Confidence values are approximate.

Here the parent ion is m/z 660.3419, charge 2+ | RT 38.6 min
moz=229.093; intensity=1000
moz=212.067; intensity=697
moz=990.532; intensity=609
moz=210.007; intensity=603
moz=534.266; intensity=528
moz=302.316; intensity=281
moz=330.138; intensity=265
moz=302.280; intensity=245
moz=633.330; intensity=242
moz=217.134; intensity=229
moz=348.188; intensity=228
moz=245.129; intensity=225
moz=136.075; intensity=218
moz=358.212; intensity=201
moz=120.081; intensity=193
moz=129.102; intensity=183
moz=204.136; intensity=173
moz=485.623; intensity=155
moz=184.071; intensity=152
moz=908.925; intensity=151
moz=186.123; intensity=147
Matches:
1) NNTPFIVWGSGK | secure
Calculated monoisotopic mass: 1318.6670 Da
Precursor mass error: +1.7 ppm
Intensity explained: 73%
Taxon: Rhizopus oryzae
Order not fixed by the main ion series: P4-I6, G9-S10, G11-K12
Explained peaks:
moz=229.093; intensity=1000; ion=b2
moz=212.067; intensity=697; ion=b2-NH3
moz=990.532; intensity=609; ion=y9
moz=210.007; intensity=603; ion=?
moz=534.266; intensity=528; ion=y5
moz=302.316; intensity=281; ion=?
moz=330.138; intensity=265; ion=b3
moz=302.280; intensity=245; ion=?
moz=633.330; intensity=242; ion=y6
moz=217.134; intensity=229; ion=int PF-CO
moz=348.188; intensity=228; ion=y4
moz=245.129; intensity=225; ion=int PF
moz=136.075; intensity=218; ion=?
moz=358.212; intensity=201; ion=int PFI
moz=120.081; intensity=193; ion=F immonium
moz=129.102; intensity=183; ion=y1-H2O
moz=204.136; intensity=173; ion=y2
moz=485.623; intensity=155; ion=?
moz=184.071; intensity=152; ion=?
moz=908.925; intensity=151; ion=?
moz=186.123; intensity=147; ion=y2-H2O

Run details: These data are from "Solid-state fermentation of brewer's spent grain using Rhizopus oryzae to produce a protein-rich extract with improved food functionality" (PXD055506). Organisms in this study: Hordeum vulgare and Rhizopus arrhizus. Sample conditions: treatment: solid-state fermentation with Rhizopus oryzae; material: brewer's spent grain. The sample was digested using trypsin. Mass spectrometer: Q Exactive HF. Fragmentation method: HCD.